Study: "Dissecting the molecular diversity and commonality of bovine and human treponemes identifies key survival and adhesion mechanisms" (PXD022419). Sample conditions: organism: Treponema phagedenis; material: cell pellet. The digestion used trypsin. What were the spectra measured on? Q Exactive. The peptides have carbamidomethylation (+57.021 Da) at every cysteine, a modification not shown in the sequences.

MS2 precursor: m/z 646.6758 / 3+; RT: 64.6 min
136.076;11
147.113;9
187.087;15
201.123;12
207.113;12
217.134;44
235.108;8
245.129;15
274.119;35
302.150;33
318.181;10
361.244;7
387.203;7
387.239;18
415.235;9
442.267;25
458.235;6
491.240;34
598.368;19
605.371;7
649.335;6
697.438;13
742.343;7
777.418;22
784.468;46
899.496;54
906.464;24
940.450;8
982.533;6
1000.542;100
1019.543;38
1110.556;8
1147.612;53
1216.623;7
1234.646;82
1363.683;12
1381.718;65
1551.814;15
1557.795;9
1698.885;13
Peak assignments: 147.113 -> y1, 442.267 -> y4, 598.368 -> y5, 697.438 -> y6, 784.468 -> y7, 899.496 -> y8, 1000.542 -> y9, 1147.612 -> y10, 1234.646 -> y11, 1381.718 -> y12, 1551.814 -> y14, 1698.885 -> y15, 387.203 -> b4, 982.533 -> y9-H2O, 1216.623 -> y11-H2O, 207.113 -> internal-FS-CO, 217.134 -> internal-PF-CO, 235.108 -> internal-FS, 245.129 -> internal-PF, 302.150 -> internal-PFG, 318.181 -> internal-FGI, 415.235 -> internal-PFGI, 458.235 -> internal-DSVR, 649.335 -> internal-PFGIFS
Peptide: AAPFGIFSFTDSVRPPTK
Confidence: 99%
Close rivals: none
Mods: none; Molecular formula: C91H136N22O25; Monoisotopic mass: 1937.0047 Da; Precursor error: +0.4 ppm; Neutral mass: 1937.006 Da